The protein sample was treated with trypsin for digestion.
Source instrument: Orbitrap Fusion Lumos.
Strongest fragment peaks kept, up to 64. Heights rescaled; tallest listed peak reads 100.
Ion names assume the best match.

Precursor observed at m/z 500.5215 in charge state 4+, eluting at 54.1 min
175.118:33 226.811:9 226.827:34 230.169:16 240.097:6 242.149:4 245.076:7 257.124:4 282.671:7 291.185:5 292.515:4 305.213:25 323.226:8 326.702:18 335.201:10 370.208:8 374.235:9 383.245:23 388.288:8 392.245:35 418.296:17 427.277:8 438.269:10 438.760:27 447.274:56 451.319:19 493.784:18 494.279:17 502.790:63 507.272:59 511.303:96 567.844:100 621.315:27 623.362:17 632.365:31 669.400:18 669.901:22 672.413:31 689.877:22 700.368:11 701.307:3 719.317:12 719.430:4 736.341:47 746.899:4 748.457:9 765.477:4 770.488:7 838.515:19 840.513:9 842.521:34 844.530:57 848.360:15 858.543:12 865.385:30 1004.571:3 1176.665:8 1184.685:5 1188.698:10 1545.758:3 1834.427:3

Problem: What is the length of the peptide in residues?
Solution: 14 residues.

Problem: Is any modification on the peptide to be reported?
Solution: Yep: a TMTpro tag on the N-terminus.

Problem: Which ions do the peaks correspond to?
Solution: y1 +R 175.118, y4^2 +HLR 291.185, y5^2 +A 326.702, y6 +I 765.477, y6^2 383.245, y7^2 +Q 447.274, y8^2 +Q 511.303, y9^2 +L 567.844, y10^2 +E 632.365, y11^2 +D 689.877, y12^2 +N 746.899, b1 +(+304.21)-S 392.245, b2 +D 507.272, b3 +N 621.315, b4 +D 736.341, b5 +E 865.385, y3-NH3 427.277, y4-NH3^2 282.671, y6-NH3 748.457, y7-NH3^2 438.760, y8-NH3 1004.571, y8-NH3^2 502.790, y10-H2O^2 623.362, b4-NH3 719.317, b5-NH3 848.360, LQ internal 242.149, DE internal 245.076, QQ internal 257.124, LQQ internal 370.208, tag ion 305.213

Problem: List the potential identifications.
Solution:
* (+304.21)-SDNDELQQIAHLRR [0.99]

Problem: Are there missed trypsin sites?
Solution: 1, after R13.

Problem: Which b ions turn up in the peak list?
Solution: b1, b2, b3, b4 and b5.

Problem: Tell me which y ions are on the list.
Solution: y1, y4, y5, y6, y7, y8, y9, y10, y11 and y12.